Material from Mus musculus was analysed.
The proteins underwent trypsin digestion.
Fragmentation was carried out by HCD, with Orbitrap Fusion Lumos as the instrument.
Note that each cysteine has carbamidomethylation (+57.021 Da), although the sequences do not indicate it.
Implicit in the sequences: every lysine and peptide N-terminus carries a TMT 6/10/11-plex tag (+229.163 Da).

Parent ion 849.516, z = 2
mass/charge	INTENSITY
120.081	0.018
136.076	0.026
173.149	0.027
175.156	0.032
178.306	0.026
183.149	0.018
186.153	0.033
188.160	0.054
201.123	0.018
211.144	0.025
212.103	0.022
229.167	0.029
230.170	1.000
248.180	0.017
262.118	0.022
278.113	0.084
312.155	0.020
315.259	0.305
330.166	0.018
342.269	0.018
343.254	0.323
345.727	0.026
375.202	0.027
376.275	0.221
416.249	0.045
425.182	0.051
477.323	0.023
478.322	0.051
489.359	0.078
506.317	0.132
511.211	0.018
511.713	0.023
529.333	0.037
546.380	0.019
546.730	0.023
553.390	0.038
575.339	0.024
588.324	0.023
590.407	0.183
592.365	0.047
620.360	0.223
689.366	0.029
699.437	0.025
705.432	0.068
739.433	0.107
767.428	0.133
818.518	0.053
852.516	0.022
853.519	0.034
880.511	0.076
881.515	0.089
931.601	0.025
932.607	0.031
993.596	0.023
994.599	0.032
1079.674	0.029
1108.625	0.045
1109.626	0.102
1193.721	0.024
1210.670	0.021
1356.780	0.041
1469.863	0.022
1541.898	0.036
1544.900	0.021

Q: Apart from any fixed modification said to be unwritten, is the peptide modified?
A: Nope.

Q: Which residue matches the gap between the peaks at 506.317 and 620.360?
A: A gap of 114.043 fits asparagine (N), residue mass 114.043.

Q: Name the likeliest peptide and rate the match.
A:
- IYNFLLDTLK | almost certain

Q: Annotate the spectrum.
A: {"120.08": "imm. F", "136.08": "imm. Y", "230.17": "cleaved tag", "262.12": "NF internal", "278.11": "YN internal", "312.16": "LDT-H2O internal", "315.26": "a1", "330.17": "LDT internal", "343.25": "b1", "375.20": "NFL internal", "376.28": "y1", "425.18": "YNF internal", "478.32": "a2", "489.36": "y2", "506.32": "b2", "590.41": "y3", "592.37": "a3", "620.36": "b3", "705.43": "y4", "739.43": "a4", "767.43": "b4", "818.52": "y5", "852.52": "a5", "880.51": "b5", "931.60": "y6", "993.60": "b6", "1108.63": "b7"}

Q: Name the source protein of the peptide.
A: Bifunctional epoxide hydrolase 2 (Ephx2, P34914), residues 165 to 174.

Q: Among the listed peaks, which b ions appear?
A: b1, b2, b3, b4, b5, b6 and b7.